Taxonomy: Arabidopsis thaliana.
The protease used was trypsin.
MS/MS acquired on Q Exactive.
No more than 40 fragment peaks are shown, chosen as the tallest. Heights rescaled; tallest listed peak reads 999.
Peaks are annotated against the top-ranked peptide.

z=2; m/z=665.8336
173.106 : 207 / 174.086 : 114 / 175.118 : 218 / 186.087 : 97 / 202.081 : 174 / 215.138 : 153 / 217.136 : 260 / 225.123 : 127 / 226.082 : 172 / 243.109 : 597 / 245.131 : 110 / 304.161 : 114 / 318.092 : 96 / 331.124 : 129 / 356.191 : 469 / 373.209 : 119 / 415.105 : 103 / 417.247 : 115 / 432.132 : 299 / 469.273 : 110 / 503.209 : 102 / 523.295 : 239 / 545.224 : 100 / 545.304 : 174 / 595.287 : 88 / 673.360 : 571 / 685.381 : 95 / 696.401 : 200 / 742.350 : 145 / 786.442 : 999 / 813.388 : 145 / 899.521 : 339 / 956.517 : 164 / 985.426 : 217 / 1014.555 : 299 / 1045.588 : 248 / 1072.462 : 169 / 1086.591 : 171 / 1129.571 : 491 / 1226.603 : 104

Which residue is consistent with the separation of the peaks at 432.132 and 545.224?
Between the peaks lies a gap of 113.092, matching leucine or isoleucine (L/I), for which the residue mass is 113.084.

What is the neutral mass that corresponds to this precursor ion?
From (m/z − 1.00728) × 2 we get 1329.653 Da.

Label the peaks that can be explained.
y6 = 786.442; y5 = 673.360; y9 = 1129.571; y7 = 899.521; b4 = 432.132; y8 = 1014.555; y1 = 175.118; b2 = 202.081; y4 = 545.304; y3 = 417.247; a2 = 174.086; y2 = 304.161; b4-NH3 = 415.105; b5 = 545.224; SDD internal = 318.092

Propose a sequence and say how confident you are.
NSDDIIQQIER
Reliability: confident, 99%
Alternative assignments: n/a

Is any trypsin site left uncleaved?
No.

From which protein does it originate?
Kinesin-like protein KIN-5C (KIN5C, P82266), residues 884 to 894 (other genes whose proteins hold it: 2).